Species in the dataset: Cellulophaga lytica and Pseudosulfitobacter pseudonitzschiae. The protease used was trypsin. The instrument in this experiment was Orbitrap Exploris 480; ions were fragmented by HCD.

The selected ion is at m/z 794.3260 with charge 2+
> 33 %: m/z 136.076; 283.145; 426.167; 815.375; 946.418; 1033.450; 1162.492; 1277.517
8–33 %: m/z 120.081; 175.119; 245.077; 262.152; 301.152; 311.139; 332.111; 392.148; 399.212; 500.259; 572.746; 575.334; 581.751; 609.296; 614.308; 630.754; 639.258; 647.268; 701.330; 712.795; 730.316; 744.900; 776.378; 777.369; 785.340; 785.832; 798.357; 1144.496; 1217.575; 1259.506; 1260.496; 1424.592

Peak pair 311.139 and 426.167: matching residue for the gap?
For a gap of 115.028, the match is aspartate (D), with residue mass 115.027.

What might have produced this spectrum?
YFDESMNSNTHSR
Estimated confidence: very likely, 90%
Runners-up: none

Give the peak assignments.
120.081 immonium F | 136.076 immonium Y | 175.119 y1 | 245.077 int. DE | 262.152 y2 | 283.145 a2 | 311.139 b2 | 332.111 int. DES | 392.148 int. FDE | 399.212 y3 | 426.167 b3 | 500.259 y4 | 572.746 y10-H2O^2 | 581.751 y10^2 | 614.308 y5 | 630.754 y11-NH3^2 | 639.258 y11^2 | 701.330 y6 | 712.795 y12^2 | 798.357 y7-NH3 | 815.375 y7 | 946.418 y8 | 1033.450 y9 | 1144.496 y10-H2O | 1162.492 y10 | 1259.506 y11-H2O | 1260.496 y11-NH3 | 1277.517 y11 | 1424.592 y12